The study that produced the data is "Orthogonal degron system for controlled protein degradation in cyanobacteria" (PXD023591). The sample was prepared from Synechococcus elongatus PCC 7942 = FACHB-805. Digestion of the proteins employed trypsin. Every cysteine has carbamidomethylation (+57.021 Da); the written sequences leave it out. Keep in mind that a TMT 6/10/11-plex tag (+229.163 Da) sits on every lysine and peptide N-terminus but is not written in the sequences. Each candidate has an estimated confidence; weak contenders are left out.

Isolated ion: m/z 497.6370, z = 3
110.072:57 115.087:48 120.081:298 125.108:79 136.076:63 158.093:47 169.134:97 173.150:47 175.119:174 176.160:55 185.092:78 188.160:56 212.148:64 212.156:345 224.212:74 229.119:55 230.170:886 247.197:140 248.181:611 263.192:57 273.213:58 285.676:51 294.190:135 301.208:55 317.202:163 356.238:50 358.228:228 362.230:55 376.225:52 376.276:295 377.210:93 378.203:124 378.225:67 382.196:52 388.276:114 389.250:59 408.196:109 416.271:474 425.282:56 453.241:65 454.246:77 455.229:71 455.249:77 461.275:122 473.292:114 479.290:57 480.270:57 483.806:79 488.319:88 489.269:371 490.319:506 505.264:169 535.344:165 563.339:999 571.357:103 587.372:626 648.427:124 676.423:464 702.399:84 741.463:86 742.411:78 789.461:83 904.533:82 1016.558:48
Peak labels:
376.276: y1
490.319: y2
587.372: y3
294.190: y3++
702.399: y4
317.202: b1
416.271: b2
563.339: b3
676.423: b4
904.533: b6
473.292: y2-NH3
285.676: y3-NH3++
388.276: a2
535.344: a3
648.427: a4
229.119: internal-ID
489.269: internal-FIID
120.081: immonium F
230.170: intact tag
Top hit: SVFIIDPNK (confidence 0.99)
Modifications: only the fixed ones; Chemical formula: C64[13C]8H117N13[15N]2O18; Bonds covered: 8 of 8; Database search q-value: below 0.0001